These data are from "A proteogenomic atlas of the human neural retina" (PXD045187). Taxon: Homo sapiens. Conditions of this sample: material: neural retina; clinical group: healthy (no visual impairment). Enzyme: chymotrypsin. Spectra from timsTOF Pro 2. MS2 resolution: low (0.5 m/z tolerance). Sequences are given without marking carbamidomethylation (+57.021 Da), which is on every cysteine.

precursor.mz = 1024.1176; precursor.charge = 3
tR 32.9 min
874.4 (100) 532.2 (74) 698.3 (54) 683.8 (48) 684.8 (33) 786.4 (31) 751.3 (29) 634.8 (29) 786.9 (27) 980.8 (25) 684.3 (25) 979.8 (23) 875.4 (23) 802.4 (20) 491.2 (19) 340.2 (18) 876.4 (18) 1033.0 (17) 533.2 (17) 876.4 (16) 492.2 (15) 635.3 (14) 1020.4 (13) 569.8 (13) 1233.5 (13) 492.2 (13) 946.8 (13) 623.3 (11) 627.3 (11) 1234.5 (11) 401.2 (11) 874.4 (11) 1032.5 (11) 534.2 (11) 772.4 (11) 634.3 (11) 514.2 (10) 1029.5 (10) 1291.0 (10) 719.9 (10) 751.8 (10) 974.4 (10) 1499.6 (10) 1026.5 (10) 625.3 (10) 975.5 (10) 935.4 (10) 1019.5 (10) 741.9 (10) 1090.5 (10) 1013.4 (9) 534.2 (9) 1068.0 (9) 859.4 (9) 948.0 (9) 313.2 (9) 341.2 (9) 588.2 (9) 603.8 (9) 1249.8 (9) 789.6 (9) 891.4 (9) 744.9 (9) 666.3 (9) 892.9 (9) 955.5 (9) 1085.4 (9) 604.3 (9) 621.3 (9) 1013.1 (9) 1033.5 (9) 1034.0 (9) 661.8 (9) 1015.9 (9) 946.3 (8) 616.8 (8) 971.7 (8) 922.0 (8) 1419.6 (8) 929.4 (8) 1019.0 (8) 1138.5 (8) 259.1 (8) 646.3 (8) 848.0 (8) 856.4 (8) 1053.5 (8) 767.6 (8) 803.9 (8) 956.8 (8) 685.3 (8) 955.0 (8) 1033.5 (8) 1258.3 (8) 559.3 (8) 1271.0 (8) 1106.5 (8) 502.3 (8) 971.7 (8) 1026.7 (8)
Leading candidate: QSAGGMPGGMPGGFPGGGAPPSGGASSGPTIEEVD
Estimated probability: 0.90
Modified residues: none
Error: -4.4 ppm
Explained intensity: 28%
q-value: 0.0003
Source protein: Heat shock cognate 71 kDa protein (HSPA8, P11142)
Residues: 612-646
Species: Homo sapiens
Fragment annotation: 874.4 [b10]; 532.2 [b6]; 786.4 [b19^2+]; 802.4 [y7]; 491.2 [y4]; 533.2 [b6 M+1]; 401.2 [b5]; 514.2 [b6-18]; 1499.6 [y16]; 1019.5 [b25^2+]; 859.4 [y8]; 955.5 [b23^2+]; 1085.4 [b13]; 604.3 [y5]; 1033.5 [y10]; 946.3 [y9 or b23-18^2+]; 1419.6 [b33^2+]; 259.1 [a3]; 856.4 [b10-18]; 1106.5 [b27^2+]